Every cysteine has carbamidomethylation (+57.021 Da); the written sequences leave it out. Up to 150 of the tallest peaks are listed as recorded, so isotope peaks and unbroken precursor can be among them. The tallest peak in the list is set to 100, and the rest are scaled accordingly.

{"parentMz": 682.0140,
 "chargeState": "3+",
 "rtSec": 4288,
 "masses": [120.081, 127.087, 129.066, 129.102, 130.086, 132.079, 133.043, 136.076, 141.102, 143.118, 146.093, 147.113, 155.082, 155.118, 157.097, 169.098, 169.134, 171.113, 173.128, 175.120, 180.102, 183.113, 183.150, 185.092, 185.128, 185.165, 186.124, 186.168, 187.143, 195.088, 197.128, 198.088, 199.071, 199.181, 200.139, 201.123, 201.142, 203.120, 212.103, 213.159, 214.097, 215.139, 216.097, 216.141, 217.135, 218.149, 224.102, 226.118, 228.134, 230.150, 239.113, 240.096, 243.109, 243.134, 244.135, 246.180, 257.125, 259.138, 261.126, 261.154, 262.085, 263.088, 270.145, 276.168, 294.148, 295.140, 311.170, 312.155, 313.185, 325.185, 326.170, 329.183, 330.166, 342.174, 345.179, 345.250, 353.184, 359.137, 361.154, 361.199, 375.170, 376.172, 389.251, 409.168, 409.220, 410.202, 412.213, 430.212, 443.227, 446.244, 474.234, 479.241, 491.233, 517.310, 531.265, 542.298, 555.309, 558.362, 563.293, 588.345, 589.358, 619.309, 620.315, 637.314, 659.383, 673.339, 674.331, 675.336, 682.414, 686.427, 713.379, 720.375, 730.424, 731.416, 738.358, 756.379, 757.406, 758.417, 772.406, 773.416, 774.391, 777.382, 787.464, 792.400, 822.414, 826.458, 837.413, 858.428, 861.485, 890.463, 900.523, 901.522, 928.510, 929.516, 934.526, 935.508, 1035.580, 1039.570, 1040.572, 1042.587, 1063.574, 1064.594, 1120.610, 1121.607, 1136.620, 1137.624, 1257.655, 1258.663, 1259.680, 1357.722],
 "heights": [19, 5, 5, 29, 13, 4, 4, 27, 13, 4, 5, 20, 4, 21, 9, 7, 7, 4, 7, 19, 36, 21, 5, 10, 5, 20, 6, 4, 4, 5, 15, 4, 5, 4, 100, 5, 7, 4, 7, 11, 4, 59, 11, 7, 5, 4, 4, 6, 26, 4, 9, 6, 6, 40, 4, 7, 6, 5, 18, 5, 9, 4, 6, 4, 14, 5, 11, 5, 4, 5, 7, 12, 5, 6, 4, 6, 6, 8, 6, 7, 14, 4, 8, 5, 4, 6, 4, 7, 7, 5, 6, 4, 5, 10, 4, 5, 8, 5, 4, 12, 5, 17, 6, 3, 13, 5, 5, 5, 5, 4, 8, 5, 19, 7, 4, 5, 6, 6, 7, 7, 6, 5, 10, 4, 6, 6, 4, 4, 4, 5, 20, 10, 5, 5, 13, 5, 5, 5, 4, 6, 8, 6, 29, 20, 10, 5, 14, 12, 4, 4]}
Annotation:
- 175.120: y1
- 276.168: y2
- 389.251: y3
- 517.310: y4
- 588.345: y5
- 659.383: y6
- 730.424: y7
- 900.523: y9
- 1063.574: y10
- 1120.610: y11
- 1257.655: y12
- 243.134: b2
- 330.166: b3
- 491.233: b10^2
- 259.138: y2-17
- 186.124: y3-18^2
- 312.155: b3-18
- 215.139: a2
- 212.103: internal-PGG
- 262.085: internal-GGM(ox)
- 313.185: internal-AQL
- 342.174: internal-AAAQ
- 359.137: internal-PGGM(ox)
- 361.154: internal-GGM(ox)V
- 136.076: imm. Y
- 216.141: a2 iso1
- 244.135: b2 iso1
- 263.088: internal-GGM(ox) iso1
- 901.522: y9 iso1
- 1121.607: y11 iso1
- 1258.663: y12 iso1
Suggested sequence: LESPGGM(ox)VHGYGLAAAQLTR - 98%
PTMs: oxidation on M7
Precursor error: -0.3 ppm
Backbone bonds with an ion: 13 of 19
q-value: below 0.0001
Protein: Probable protease (sohB, B4EW27)
Protein positions: 140-159
Stretches of unproven order: L1-E2, P4-V8, G12-L13
Probable co-eluting peptide: NITTFTQNVVVK/2 at m/z 682.38, with y1 147.113, b2 228.134, y2 246.180, b3 329.183, y3 345.250, y5 558.362, y7 787.464, y9 1035.580

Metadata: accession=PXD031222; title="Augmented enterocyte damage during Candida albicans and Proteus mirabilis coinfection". Species listed for the study: Candida albicans and Proteus mirabilis HI4320. Sample details: strain: HI4320; medium: KBM cell culture medium; treatment: none (unconditioned medium); time: 5 h. Cleaved with trypsin. Spectra from Q Exactive HF.